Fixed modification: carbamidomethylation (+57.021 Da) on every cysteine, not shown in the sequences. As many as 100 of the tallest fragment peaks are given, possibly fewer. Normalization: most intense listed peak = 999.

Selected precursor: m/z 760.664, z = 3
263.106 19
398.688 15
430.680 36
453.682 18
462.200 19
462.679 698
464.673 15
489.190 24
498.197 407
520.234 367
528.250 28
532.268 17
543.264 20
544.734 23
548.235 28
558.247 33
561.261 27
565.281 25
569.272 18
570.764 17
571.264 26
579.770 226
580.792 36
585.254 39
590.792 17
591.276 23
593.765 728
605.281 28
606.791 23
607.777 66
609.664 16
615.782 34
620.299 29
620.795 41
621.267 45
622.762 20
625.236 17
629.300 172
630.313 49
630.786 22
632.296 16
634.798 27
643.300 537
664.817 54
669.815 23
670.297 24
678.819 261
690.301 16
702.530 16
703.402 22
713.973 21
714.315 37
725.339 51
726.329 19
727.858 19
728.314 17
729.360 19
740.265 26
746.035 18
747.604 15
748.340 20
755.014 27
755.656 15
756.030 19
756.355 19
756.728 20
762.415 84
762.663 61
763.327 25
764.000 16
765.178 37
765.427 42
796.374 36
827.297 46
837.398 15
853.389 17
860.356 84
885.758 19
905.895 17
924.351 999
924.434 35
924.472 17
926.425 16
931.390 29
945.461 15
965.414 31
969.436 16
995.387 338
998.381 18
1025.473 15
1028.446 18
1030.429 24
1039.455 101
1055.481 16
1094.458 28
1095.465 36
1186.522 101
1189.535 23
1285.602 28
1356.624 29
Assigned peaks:
924.351: y8
593.765: b12(2+)
462.679: y8(2+)
643.300: b13(2+)
498.197: y9(2+)
520.234: b11(2+)
995.387: y9
678.819: b14(2+)
1039.455: b11
1186.522: b12
860.356: y8-64
725.339: b7
827.297: y7
621.267: y11(2+)
585.254: b12-17(2+)
796.374: b8
430.680: y8-64(2+)
1095.465: y10 M+1
924.434: b10
931.390: y9-64
1356.624: b14
1285.602: b13
1094.458: y10
740.265: y6
489.190: y9-18(2+)
670.297: b14-17(2+)
669.815: b14-18(2+)
453.682: y8-18(2+)
625.236: y5
853.389: b9
398.688: b8(2+)
Proposed peptide: MAVSHAQAGADFVAPSDMM(ox)DGR (0.50) / MAVSHAQAGADFVAPSDM(ox)MDGR (0.45)
The fragments leave the site open.
Source protein: Delta-aminolevulinic acid dehydratase (hemB, A0AAC9CZC7)
Position in protein: 151-172
Neutral mass: 2278.970 Da

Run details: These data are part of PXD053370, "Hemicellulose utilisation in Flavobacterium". The sample analysed here came from Flavobacterium sp. F52. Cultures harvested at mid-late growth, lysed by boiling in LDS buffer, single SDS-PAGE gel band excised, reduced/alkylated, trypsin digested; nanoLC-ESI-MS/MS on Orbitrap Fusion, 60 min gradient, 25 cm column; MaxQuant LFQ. Sample conditions: material: whole cells; medium: minimal A medium with glucose. Digestion was done with trypsin. The measurements were made on Orbitrap Fusion.